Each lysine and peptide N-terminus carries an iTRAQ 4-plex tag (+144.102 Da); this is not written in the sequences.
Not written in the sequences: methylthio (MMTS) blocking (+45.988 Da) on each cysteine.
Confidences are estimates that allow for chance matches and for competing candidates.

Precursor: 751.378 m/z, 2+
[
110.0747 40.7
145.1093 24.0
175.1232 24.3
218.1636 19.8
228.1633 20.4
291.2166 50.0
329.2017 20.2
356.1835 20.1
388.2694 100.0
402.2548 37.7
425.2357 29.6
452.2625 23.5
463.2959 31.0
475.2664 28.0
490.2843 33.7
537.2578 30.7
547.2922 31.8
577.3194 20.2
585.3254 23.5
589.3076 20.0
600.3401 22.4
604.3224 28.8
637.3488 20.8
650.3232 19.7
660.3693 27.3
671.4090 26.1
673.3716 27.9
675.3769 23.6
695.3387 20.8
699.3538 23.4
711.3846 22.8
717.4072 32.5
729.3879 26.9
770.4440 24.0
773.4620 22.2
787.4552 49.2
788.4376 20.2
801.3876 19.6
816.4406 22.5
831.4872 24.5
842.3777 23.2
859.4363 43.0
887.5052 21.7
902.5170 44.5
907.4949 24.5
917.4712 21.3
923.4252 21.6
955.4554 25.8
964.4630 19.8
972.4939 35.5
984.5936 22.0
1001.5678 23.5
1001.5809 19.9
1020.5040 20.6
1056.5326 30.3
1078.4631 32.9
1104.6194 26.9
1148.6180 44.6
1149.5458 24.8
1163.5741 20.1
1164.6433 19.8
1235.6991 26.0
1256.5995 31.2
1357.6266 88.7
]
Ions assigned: intact tag 145.1093, a1 218.1636, b4 547.2922, b5 660.3693, y5-H2O 675.3769, y6 842.3777, y7 955.4554, y8 1056.5326, y10 1256.5995
Best hit: TAETICYEILR
Match probability: 0.90
Mods: only the fixed ones
Monoisotopic mass: 1500.7438 Da
Cleavages seen: 4 of 10
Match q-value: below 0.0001
Neutral mass: 1500.741 Da
Residues whose order the peaks leave open: A2-E3, C6-R11

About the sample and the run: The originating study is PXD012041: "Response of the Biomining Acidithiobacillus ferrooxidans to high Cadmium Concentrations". Organism of origin: Acidithiobacillus ferrooxidans ATCC 53993. Cells washed, sonicated; proteins precipitated, reduced (TCEP), alkylated (MMTS), trypsin-digested, iTRAQ 4-plex labelled (114 control, 115 adapted 100 mM CdSO4, 116 75 mM CdSO4 shock), pooled; nanoLC C18 250 min gradient, TripleTOF 5600 IDA. Sample details: strain: ATCC 53993; material: cells; itraq mix: control (114), adapted to 100 mM CdSO4 (115), 60 min shock in 75 mM CdSO4 (116). Digest: trypsin. Source instrument: TripleTOF 5600.